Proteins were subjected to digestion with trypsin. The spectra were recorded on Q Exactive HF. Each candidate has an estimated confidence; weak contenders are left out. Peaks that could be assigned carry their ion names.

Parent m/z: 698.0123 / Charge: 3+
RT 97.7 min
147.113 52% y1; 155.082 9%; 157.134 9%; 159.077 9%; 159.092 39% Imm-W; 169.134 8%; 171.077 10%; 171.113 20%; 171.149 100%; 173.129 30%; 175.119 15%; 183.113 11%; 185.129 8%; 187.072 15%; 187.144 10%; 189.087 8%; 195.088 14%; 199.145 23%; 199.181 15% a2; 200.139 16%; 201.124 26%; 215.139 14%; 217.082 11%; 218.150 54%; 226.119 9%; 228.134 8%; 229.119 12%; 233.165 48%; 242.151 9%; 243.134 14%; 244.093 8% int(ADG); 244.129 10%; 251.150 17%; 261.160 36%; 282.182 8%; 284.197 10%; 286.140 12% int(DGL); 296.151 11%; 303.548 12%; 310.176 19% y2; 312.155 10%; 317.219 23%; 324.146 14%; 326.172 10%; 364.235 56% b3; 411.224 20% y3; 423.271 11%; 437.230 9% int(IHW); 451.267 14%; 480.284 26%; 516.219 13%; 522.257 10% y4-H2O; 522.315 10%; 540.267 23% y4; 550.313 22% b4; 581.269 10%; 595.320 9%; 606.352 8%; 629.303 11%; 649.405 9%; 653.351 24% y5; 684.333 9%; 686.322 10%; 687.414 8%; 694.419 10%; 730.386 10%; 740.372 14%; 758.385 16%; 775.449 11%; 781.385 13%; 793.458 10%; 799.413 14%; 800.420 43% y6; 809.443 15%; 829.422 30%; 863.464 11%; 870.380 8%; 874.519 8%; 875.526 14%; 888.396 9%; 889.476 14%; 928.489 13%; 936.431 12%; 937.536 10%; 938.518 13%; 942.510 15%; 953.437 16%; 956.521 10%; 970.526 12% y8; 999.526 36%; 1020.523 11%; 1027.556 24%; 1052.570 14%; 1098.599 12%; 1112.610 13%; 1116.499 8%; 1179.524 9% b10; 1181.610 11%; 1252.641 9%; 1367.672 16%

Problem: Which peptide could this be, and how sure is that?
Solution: LIHWPC[Carbamidomethyl]EADGLFLETYK
How sure: near certain

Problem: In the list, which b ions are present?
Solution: b3, b4 and b10.

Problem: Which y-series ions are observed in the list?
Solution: y1, y2, y3, y4, y5, y6 and y8.